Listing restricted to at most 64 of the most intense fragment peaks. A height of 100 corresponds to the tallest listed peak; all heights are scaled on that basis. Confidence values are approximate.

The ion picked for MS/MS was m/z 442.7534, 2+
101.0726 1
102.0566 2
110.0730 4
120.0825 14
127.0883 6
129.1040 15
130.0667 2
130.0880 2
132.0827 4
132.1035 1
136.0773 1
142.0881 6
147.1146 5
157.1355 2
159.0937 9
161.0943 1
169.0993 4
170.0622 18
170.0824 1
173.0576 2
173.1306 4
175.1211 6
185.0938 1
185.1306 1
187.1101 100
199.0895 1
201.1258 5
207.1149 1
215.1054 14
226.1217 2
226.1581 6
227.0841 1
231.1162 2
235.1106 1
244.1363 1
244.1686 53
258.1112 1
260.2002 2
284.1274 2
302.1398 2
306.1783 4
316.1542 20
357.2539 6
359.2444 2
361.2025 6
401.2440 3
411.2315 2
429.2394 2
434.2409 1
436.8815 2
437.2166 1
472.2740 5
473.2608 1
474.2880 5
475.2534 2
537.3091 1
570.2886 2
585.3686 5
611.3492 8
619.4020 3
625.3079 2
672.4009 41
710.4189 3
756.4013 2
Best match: not identified
Precursor neutral mass: 883.492 Da

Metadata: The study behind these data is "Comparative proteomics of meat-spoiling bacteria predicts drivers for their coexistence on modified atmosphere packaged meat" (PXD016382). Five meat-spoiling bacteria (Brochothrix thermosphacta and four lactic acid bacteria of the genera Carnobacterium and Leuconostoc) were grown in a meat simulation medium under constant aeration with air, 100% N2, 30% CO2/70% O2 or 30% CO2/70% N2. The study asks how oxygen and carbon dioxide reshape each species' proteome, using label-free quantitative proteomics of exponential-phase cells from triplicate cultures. Recorded for this sample: material: bacterial cells; medium: meat simulation medium; time: exponential growth phase. Digest: trypsin. Instrument used: Q Exactive HF-X. Fragmentation used: HCD.